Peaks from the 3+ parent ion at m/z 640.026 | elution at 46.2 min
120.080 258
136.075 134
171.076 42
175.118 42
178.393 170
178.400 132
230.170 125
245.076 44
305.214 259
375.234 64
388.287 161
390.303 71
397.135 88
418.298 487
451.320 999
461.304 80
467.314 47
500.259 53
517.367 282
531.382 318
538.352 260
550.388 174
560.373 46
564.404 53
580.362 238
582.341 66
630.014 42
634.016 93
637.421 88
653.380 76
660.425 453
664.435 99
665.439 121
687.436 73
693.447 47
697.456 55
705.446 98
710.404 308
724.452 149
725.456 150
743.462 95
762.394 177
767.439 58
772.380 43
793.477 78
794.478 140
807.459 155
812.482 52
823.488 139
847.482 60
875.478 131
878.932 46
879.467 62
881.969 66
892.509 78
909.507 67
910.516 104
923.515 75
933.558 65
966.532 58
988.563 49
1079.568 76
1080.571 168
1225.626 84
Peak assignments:
m/z 451.32: y1+
m/z 580.36: y2+
m/z 693.45: y3+
m/z 418.30: b1+
m/z 710.40: b3+
m/z 823.49: b4+
m/z 910.52: b5+
m/z 1225.63: b8+
m/z 892.51: b5-H2O+
m/z 390.30: a1+
m/z 136.08: imm. Y
m/z 305.21: cleaved tag
Suggested sequence: (tmtpro)-LYELSAEDLEK(tmtpro), 99%
PTMs: a TMTpro tag on the N-terminus and a TMTpro tag on K11; Formula: C74[13C]14H142N14[15N]4O28; Intensity explained: 34%; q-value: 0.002; Protein: Signal transduction protein MDG1 (MDG1, P53885); Position in protein: 229-239; Taxon: Saccharomyces cerevisiae

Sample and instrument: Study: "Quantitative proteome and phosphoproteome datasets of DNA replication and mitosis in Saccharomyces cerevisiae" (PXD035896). Sample origin: Saccharomyces cerevisiae. Sample details: strain: W303; material: cells; genotype: wild type; medium: YEPD (yeast extract, peptone, glucose); method: TMT isobaric labelling. Peptides were generated by digestion with trypsin. Fragmentation method: HCD.